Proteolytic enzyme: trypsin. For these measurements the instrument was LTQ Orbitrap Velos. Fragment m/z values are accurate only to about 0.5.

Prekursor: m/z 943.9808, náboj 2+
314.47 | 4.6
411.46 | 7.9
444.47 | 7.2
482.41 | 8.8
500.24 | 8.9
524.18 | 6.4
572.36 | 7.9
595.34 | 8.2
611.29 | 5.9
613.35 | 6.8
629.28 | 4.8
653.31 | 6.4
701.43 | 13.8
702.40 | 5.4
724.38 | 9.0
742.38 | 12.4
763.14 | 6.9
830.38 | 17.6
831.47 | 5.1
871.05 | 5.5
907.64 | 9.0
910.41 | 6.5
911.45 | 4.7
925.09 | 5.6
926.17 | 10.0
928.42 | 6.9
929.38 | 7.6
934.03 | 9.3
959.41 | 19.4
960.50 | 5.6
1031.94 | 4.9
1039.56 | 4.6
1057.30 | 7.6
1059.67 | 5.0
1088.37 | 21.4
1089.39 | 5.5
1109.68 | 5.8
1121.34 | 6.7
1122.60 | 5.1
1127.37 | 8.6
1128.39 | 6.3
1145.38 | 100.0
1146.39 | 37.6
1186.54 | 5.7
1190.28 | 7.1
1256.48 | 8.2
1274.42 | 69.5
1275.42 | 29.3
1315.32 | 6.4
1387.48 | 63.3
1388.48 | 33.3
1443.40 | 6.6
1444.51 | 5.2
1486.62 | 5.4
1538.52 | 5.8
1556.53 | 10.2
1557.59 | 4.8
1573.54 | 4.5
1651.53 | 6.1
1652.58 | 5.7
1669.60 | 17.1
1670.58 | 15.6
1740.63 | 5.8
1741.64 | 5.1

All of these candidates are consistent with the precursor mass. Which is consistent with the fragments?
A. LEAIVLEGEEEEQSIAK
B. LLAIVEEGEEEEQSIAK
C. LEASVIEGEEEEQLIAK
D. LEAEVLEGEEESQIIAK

LEASVIEGEEEEQLIAK, labeled C. b and y ion matches: 5 for A, 4 for B, 23 for C and 11 for D.

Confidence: secure
Fragment ions:
ion	m/z
y10	1145.38
y11	1274.42
y12	1387.48
y10 13C	1146.39
y12 13C	1388.48
y11 13C	1275.42
y9	1088.37
y8	959.41
y7	830.38
b15	1669.60
b15 13C	1670.58
y6	701.43
b7	742.38
b14	1556.53
b7-H2O	724.38
b5	500.24
y10-H2O	1127.37
b6-H2O	595.34
y11-H2O	1256.48
y5	572.36
b10	1057.30
b9	928.42
b6	613.35
b13	1443.40
b9-H2O	910.41
b12	1315.32
b16	1740.63
b14-H2O	1538.52
b11	1186.54
y8 13C	960.50
y9 13C	1089.39
y13	1486.62
y6 13C	702.40
b13 13C	1444.51
b16 13C	1741.64
y7 13C	831.47
b14 13C	1557.59
b9-H2O 13C	911.45
b10-H2O	1039.56
y14	1573.54